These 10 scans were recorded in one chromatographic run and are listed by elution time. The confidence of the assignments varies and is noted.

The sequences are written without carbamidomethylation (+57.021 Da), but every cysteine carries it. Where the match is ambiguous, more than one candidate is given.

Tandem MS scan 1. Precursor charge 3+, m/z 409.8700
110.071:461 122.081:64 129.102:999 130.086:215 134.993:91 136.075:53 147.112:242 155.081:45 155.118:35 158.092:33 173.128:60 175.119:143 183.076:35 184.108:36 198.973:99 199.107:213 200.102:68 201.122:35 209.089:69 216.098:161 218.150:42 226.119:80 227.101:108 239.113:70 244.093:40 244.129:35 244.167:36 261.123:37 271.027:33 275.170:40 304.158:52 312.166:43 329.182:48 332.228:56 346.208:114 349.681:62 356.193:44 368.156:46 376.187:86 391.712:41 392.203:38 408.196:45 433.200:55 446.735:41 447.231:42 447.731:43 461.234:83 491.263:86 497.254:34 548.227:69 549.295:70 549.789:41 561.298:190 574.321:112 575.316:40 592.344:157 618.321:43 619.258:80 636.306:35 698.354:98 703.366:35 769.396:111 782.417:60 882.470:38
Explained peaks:
mz,ion
147.112,y1
698.354,y6
349.681,y6^2+
769.396,y7
216.098,b2
129.102,y1-H2O
130.086,y1-NH3
376.187,y7-H2O^2+
447.231,y9-H2O^2+
447.731,y9-H2O^2+ 13C
Possible peptides:
- QSTAAAEAFFGK (very low, 30%)
- LFDDYIADQK (very low, 20%)
- anything else (low, 50%)
More than one peptide fits the precursor and some of the fragments.

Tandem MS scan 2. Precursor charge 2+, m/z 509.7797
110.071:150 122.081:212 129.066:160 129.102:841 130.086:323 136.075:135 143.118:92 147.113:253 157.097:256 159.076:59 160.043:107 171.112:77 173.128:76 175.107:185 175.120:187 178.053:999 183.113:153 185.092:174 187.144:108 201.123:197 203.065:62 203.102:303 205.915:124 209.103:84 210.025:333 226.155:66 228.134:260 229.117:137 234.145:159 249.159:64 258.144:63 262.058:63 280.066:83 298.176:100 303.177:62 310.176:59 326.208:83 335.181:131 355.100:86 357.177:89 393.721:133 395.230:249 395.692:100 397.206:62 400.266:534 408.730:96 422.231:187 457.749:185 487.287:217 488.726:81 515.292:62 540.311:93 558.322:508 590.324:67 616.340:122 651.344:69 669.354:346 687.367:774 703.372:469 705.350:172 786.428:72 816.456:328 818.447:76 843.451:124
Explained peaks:
mz,ion
175.120,y1
400.266,y3
515.292,y4
616.340,y5
703.372,y6
816.456,y7
408.730,y7^2+
203.102,b2
185.092,b2-H2O
298.176,b3-H2O
175.107,a2
Possible peptides:
- TTLSTDPKR (high, 95%)

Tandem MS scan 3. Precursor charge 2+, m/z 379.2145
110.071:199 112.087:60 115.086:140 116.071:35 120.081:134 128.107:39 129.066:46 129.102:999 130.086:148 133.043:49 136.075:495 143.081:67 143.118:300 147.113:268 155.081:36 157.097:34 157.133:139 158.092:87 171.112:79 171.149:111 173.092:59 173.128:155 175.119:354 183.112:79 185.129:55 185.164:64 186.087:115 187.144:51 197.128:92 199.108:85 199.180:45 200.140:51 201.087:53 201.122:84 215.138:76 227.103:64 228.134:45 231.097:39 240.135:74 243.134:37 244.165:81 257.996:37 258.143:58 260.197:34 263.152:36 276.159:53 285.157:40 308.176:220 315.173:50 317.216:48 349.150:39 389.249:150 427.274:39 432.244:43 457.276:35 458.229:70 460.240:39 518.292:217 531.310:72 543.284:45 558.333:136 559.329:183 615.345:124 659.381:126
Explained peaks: none
Possible peptides: no confident match

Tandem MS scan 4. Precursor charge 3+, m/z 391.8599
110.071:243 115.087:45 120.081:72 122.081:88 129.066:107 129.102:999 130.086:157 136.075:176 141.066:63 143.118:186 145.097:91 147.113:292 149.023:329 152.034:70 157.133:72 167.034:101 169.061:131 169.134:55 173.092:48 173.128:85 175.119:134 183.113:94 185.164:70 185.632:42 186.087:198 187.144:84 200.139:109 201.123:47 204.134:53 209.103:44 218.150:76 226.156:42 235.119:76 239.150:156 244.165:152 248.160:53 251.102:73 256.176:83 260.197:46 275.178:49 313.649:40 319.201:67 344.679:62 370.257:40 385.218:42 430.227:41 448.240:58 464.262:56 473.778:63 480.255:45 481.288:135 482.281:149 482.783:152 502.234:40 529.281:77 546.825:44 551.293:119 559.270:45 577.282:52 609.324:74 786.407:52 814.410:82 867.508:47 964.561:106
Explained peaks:
mz,ion
175.119,y1
480.255,y4
551.293,y5
344.679,y6^2+
502.234,y9^2+
143.118,a2
110.071,imm H
136.075,imm Y
Possible peptides:
- AVDEAHAAAYR (high, 90%)

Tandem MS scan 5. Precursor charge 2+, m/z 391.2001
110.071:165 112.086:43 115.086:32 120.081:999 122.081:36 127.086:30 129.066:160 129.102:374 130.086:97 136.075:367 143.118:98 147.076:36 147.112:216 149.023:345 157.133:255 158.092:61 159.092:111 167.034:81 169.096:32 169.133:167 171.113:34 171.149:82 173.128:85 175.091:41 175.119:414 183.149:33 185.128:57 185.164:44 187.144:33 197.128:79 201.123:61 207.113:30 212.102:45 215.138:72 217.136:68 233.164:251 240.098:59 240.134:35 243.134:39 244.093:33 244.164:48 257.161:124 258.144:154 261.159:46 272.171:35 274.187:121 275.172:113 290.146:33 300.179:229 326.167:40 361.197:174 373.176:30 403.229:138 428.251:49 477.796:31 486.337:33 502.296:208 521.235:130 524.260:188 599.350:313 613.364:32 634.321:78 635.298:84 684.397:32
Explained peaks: none
Possible peptides: no reliable match

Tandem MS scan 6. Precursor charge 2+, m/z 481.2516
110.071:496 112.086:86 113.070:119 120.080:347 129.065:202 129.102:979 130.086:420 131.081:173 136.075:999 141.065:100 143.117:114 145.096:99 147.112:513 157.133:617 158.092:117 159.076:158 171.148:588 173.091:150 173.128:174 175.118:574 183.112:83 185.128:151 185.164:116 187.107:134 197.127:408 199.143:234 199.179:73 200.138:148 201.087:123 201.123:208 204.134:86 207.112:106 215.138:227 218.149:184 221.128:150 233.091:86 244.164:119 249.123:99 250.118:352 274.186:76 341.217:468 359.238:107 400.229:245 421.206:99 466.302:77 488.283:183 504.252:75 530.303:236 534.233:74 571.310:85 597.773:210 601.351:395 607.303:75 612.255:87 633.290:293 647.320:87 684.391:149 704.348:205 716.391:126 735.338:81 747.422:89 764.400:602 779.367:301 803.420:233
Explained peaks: none
Possible peptides: no peptide assigned

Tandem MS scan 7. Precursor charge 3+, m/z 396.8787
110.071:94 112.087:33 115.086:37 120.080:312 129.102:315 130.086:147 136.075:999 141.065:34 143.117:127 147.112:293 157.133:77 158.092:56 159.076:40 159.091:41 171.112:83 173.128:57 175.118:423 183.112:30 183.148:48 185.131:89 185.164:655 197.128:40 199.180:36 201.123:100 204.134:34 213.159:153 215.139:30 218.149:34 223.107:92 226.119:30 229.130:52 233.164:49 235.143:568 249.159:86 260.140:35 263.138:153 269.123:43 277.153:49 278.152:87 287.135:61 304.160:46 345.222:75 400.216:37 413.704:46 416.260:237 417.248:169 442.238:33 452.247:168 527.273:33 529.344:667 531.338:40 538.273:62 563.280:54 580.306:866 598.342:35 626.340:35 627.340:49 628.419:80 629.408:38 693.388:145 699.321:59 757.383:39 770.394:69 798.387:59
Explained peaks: none
Possible peptides: no peptide assigned

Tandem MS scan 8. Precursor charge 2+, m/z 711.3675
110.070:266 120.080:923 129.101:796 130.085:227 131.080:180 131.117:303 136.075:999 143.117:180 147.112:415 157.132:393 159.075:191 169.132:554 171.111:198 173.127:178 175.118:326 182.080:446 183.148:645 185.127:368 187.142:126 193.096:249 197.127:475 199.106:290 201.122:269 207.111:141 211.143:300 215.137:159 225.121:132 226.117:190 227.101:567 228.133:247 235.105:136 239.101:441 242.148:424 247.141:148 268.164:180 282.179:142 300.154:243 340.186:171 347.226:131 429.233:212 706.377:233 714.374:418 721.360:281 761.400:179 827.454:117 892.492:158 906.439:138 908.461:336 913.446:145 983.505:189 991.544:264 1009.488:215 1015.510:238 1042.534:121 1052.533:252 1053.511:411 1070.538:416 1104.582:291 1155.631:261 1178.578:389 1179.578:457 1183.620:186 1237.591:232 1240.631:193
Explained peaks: none
Possible peptides: not identified

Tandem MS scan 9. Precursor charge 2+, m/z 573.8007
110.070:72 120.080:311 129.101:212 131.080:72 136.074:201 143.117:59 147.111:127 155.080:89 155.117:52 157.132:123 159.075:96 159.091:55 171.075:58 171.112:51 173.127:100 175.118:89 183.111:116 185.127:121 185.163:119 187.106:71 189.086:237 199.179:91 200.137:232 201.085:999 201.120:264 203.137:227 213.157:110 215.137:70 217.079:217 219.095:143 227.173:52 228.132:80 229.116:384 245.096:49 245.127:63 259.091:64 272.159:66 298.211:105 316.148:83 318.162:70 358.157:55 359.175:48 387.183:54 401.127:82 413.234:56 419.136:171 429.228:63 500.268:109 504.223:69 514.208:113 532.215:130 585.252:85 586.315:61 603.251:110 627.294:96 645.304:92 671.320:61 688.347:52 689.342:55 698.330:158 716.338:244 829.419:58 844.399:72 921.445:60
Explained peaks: none
Possible peptides: no reliable match

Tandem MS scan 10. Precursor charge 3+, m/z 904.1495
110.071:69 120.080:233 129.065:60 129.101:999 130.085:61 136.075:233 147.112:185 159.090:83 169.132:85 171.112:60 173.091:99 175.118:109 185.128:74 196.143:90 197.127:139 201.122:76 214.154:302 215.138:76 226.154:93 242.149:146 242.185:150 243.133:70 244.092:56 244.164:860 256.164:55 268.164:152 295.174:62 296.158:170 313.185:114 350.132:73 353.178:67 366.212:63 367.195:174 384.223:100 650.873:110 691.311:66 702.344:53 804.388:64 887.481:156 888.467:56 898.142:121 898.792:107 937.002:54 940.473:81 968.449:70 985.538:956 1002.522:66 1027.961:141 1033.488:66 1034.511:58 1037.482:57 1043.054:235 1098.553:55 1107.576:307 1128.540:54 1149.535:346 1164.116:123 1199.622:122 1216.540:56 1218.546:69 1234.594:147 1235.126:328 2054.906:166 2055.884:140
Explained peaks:
mz,ion
175.118,y1
650.873,y12^2+
887.481,y17^2+
985.538,y19^2+
1043.054,y20^2+
1107.576,y21^2+
1164.116,y22^2+
242.149,b2
313.185,b3
384.223,b4
295.174,b3-H2O
296.158,b3-NH3
366.212,b4-H2O
367.195,b4-NH3
214.154,a2
898.142,p-H2O^3+
256.164,int(IAA)
120.080,imm F
Possible peptides:
- QIAALEDPVGTVTDLAFRPSGIQVGR (high, 90%)

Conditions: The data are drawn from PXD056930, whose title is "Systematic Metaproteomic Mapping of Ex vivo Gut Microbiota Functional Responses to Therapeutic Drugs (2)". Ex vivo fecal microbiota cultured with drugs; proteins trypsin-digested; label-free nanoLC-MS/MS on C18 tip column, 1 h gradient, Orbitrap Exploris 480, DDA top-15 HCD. Sample conditions: organism: human gut metagenome; material: feces (ex vivo cultured gut microbiota). The peptides result from digestion with trypsin. Spectra were recorded on Orbitrap Exploris 480 using HCD fragmentation.